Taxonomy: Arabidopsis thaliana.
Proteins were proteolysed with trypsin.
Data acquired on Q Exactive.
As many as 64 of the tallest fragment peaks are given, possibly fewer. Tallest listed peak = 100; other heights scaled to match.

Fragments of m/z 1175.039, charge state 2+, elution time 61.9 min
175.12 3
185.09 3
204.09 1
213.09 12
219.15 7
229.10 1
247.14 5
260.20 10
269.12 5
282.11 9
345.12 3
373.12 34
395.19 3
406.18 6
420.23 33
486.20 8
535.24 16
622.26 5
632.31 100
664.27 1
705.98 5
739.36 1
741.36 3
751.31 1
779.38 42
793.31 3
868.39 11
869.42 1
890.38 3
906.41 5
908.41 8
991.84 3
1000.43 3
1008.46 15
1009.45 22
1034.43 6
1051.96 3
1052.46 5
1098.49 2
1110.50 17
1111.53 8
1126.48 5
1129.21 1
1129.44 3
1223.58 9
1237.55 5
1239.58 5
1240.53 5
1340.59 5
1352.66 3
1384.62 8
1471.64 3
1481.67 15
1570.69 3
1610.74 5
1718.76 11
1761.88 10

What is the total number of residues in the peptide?
20 amino acid residues.

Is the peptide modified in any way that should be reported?
Yes. Present: carbamidomethylation on C18.

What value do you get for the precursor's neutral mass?
Taking the proton mass 1.00728 off the m/z and then multiplying by 2 gives 2348.063 Da.

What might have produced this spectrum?
FVSPGNHEEELTTEFPDC[Carbamidomethyl]LK [high]

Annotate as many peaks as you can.
int SP = 185.09; int PD = 213.09; a2 = 219.15; b2 = 247.14; y2 = 260.20; int PGN = 269.12; int PDC[Carbamidomethyl] = 373.12; int PGNH = 406.18; y3 = 420.23; y5 = 632.31; int PGNHEE = 664.27; b7 = 739.36; y12^2 = 741.36; y6 = 779.38; b8 = 868.39; y7 = 908.41; y17^2 = 1008.46; y8 = 1009.45; y18^2 = 1051.96; y18^2 M+1 = 1052.46; y9 = 1110.50; b10 = 1126.48; y10 = 1223.58; b11 = 1239.58; b12 = 1340.59; y11 = 1352.66; y12 = 1481.67; b14 = 1570.69; y13 = 1610.74

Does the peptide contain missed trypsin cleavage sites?
No, none.

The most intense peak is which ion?
Identity of m/z 632.31: y5 - the last 5 residues (PDCLK), charge 1+.

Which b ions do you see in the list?
b2, b7, b8, b10, b11, b12 and b14.